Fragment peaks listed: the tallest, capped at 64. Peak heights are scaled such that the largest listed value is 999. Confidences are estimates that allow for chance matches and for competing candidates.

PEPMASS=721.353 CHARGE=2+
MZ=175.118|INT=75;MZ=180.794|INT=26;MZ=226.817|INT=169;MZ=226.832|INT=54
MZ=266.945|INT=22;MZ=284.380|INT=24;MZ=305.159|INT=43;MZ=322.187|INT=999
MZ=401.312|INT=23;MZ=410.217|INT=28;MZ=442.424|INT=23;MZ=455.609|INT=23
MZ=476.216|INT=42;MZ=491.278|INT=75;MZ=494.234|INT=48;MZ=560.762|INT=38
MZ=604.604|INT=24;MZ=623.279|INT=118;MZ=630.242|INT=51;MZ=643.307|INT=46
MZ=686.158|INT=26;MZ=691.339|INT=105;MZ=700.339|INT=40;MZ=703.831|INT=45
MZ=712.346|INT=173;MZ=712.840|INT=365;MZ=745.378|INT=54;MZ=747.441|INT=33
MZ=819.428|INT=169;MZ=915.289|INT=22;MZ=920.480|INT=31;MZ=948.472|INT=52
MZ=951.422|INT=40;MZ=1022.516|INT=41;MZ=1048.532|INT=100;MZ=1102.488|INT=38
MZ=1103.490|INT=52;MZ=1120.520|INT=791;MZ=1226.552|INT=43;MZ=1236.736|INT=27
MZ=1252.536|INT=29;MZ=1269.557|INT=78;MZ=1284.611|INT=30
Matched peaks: 175.118: y1, 322.187: y2, 494.234: y4, 623.279: y5, 951.422: y8, 476.216: y8²⁺, 491.278: b2, 819.428: b5, 410.217: b5²⁺, 948.472: b6, 1120.520: b8, 560.762: b8²⁺, 305.159: y2-NH3, 1103.490: b8-NH3, 920.480: a6, 712.346: p-H2O²⁺, 712.840: p-NH3²⁺
Matches:
#1 (+304.21)-ADRGDEGDFR - 98%
Molecular formula: C53[13C]7H93N17[15N]2O22
Monoisotopic mass: 1440.6918 Da
Observed mass: 1440.691 Da
Order taken from the database: A1-D2, R3-D5, G7-D8

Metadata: Digested with trypsin. Note that the instrument was Orbitrap Fusion Lumos.